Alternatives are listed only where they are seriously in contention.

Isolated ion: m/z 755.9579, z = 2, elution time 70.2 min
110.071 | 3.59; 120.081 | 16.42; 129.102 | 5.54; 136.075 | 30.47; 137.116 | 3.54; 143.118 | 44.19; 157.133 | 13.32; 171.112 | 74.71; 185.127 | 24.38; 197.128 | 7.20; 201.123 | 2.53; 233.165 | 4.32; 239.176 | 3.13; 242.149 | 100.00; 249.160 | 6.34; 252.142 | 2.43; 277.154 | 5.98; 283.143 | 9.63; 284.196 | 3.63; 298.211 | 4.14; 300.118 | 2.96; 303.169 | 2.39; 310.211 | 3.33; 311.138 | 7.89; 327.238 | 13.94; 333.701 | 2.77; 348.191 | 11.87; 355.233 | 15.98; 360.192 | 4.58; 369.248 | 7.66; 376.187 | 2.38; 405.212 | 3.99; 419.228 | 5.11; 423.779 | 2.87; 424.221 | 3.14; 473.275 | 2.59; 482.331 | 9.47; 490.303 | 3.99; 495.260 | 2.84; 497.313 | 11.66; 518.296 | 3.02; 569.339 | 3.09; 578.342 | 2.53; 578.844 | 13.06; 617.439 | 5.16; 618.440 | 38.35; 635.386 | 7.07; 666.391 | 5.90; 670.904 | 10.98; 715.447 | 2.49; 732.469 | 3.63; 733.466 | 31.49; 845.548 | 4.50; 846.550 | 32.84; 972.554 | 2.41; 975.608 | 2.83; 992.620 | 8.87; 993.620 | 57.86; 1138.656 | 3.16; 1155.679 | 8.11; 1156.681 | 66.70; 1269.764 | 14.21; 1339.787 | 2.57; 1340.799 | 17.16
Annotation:
y1+ +R(+10.01)	185.127
y2+ +L	298.211
y3+ +A	369.248
y4+ +L	482.331
y5+ +K(+8.01)	618.440
y6+ +D	733.466
y7+ +I	846.550
y7++	423.779
y8+ +F	993.620
y8++	497.313
y9+ +Y	1156.681
y9++	578.844
y10+ +L	1269.764
y10++	635.386
y11+ +A	1340.799
y11++	670.904
b2+ +AV	171.112
b3+ +A	242.149
b4+ +L	355.233
b5+ +Y	518.296
y8-H2O+	975.608
a2+	143.118
a4+	327.238
a5+	490.303
int(LY-CO)	249.160
int(DK(+8.01))	252.142
int(LY)	277.154
int(YF-CO)	283.143
int(VAL)	284.196
int(YF)	311.138
int(ALY)	348.191
int(FID)	376.187
int(LYF)	424.221
int(ALYF)	495.260
immonium F	120.081
immonium Y	136.075
Top hit: AVALYFIDK(+8.01)LALR(+10.01)
Estimated probability: 0.99
Lower-ranked matches: n/a
Monoisotopic mass: 1509.9038 Da; Precursor mass error: -1.7 ppm; Bond coverage: 11 of 12; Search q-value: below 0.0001

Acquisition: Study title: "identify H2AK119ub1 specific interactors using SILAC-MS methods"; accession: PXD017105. The origin of the sample is Homo sapiens. The sample: strain: HEK293T; material: nuclear extract pull-down; extract: mononucleosome pull-down, in-gel digest; bait: H2AK119ub1 mononucleosome and unmodified H2A mononucleosome mixed. Digestion was done with trypsin. Fragmentation by HCD; spectra measured on Q Exactive.